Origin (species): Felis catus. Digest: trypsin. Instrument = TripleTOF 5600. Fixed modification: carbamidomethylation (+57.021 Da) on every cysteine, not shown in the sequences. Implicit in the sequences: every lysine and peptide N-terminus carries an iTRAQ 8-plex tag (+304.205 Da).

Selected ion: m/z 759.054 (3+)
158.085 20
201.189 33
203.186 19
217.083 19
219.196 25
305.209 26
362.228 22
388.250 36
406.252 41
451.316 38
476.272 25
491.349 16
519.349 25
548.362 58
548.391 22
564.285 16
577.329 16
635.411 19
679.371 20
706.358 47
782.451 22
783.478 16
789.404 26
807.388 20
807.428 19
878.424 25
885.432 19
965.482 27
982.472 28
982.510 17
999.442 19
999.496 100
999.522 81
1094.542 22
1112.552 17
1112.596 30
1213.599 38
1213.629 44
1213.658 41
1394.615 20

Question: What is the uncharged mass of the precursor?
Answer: 2274.140 Da, obtained as 3 × (m/z − 1.00728).

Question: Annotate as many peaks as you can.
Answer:
* 451.32 = y1 +K
* 548.36 = y2 +P
* 635.41 = y3 +S
* 362.23 = b1 +G
* 476.27 = b2 +N
* 577.33 = b3 +T
* 706.36 = b4 +E
* 807.43 = b5 +T
* 965.48 = b7 +AS
* 1094.54 = b8 +E
* 1394.62 = b11 +DGQ
* 789.40 = b5-H2O
* 305.21 = intact tag

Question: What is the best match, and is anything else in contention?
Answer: GNTETASEDGQVFSPK
Conf.: 0.99
Runners-up: none close

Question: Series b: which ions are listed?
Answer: b1, b2, b3, b4, b5, b7, b8 and b11.

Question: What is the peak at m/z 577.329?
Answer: Assignment for m/z 577.329: b3, i.e. the first 3 residues (GNT), charge 1+.